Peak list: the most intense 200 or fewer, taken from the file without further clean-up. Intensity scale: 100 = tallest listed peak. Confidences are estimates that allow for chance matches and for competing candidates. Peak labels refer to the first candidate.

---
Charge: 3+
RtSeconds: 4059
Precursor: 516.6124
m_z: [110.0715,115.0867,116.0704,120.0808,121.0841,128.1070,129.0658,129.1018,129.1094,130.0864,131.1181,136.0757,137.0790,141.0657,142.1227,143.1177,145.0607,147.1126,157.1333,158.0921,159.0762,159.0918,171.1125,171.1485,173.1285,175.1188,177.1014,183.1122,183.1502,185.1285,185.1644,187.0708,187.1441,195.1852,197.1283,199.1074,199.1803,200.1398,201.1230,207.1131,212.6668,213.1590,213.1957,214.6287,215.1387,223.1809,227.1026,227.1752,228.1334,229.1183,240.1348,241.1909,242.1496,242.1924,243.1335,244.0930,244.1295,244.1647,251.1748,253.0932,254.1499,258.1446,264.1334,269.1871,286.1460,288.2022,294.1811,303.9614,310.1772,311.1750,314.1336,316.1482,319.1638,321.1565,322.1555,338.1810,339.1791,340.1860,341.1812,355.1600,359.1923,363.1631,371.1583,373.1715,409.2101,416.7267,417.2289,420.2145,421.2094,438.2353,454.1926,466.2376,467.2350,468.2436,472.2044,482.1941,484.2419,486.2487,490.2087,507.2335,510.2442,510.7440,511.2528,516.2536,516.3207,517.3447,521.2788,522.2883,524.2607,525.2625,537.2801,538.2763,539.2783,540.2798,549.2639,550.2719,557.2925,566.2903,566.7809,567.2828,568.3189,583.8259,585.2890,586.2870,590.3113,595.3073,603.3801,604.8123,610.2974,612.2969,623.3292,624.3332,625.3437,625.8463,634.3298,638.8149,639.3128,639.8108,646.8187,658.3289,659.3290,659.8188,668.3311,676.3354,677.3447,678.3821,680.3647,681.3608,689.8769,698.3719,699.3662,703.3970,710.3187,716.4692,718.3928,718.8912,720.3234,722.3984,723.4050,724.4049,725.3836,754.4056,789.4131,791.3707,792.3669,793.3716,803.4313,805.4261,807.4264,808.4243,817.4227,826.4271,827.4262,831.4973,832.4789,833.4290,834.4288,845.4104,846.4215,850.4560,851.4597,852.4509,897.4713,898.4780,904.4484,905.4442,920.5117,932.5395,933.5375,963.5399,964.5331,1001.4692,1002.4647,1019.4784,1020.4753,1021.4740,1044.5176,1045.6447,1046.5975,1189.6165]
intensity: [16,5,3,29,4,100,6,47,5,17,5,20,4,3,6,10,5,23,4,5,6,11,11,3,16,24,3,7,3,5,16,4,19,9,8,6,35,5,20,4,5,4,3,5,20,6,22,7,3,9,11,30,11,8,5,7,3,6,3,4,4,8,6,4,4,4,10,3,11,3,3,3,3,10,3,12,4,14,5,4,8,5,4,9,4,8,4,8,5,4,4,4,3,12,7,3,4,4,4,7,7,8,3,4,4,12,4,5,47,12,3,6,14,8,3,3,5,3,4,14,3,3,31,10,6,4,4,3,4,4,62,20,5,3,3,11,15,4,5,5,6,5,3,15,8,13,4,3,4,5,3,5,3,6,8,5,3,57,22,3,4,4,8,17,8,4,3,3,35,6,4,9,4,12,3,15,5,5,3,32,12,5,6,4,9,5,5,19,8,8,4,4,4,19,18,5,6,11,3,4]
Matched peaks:
m/z 175.1188: y(1)
m/z 338.1810: y(2)
m/z 524.2607: y(3)
m/z 623.3292: y(4)
m/z 722.3984: y(5)
m/z 850.4560: y(6)
m/z 963.5399: y(7)
m/z 215.1387: b(2)
m/z 359.1923: b(4)
m/z 585.2890: b(6)
m/z 698.3719: b(7)
m/z 826.4271: b(8)
m/z 158.0921: y(1)-NH3
m/z 321.1565: y(2)-NH3
m/z 507.2335: y(3)-NH3
m/z 833.4290: y(6)-NH3
m/z 538.2763: y(8)-NH3++
m/z 197.1283: b(2)-H2O
m/z 254.1499: b(3)-H2O
m/z 341.1812: b(4)-H2O
m/z 438.2353: b(5)-H2O
m/z 680.3647: b(7)-H2O
m/z 187.1441: a(2)
m/z 244.1647: a(3)
m/z 557.2925: a(6)
m/z 314.1336: SPE internal
m/z 340.1860: PEI internal
m/z 371.1583: GSPE internal
m/z 468.2436: PEIQ internal
m/z 136.0757: imm Y
m/z 159.0918: imm W
m/z 137.0790: imm Y isotope
m/z 525.2625: y(3) isotope
m/z 586.2870: b(6) isotope
m/z 624.3332: y(4) isotope
m/z 723.4050: y(5) isotope
m/z 724.4049: y(5) 2nd isotope
m/z 827.4262: b(8) isotope
m/z 834.4288: y(6)-NH3 isotope
m/z 851.4597: y(6) isotope
Proposed sequence: ITGSPEIQVVWYR (near certain)
Modifications: none | Chemical formula: C72H110N18O20 | Calculated monoisotopic mass: 1546.8144 Da | Precursor mass error: +0.6 ppm | Share of listed intensity explained: 31% | Cleavages seen: 9 of 12 | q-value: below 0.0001 | From protein: Titin (Ttn, A2ASS6) | Residues: 6335-6347 | Residues whose order the peaks leave open: I1-T2, G3-S4, P5-E6
Probable second peptide in the scan: LIEGVLDFK (2+, m/z 517.30): y(1) 147.1126, b(2) 227.1752, y(2) 294.1811, y(3) 409.2101, y(4) 522.2883, y(6) 678.3821, y(7) 807.4264, y(8) 920.5117

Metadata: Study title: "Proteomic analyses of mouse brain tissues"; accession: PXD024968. Biological source: Mus musculus. Peptides were generated by digestion with trypsin. Instrument: Q Exactive HF, HCD.